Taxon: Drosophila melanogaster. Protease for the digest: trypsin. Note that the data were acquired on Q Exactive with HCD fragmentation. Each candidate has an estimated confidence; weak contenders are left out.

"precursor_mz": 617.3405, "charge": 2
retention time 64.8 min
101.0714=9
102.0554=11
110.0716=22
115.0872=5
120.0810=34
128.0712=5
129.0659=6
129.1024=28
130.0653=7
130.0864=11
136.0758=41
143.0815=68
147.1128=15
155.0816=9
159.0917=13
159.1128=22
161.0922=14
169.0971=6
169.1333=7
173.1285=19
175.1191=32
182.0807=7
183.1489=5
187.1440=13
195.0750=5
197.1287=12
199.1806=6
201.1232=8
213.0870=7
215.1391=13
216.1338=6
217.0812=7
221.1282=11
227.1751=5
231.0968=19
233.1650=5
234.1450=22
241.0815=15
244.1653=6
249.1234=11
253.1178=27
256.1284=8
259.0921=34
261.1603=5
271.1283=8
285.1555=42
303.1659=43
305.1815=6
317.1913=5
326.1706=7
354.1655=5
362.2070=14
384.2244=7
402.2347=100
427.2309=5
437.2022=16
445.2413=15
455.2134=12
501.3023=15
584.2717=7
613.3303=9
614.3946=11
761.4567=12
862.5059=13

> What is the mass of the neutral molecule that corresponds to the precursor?
The expression (m/z − 1.00728) × 2 evaluates to 1232.666 Da.

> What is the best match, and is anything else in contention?
EEITFLVPASK
Certainty: very high
Not ruled out: none found

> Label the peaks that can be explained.
147.11 (y1), 234.15 (y2), 305.18 (y3), 402.23 (y4), 501.30 (y5), 761.46 (y7), 862.51 (y8), 259.09 (b2), 129.10 (y1-H2O), 130.09 (y1-NH3), 216.13 (y2-H2O), 384.22 (y4-H2O), 241.08 (b2-H2O), 354.17 (b3-H2O), 455.21 (b4-H2O), 102.06 (a1), 231.10 (a2), 256.13 (int. PAS), 362.21 (int. ITF), 120.08 (imm. F)

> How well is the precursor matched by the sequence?
The theoretical m/z is 617.3399, which gives an error of +1.0 ppm.

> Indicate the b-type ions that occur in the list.
b2.

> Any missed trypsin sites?
No.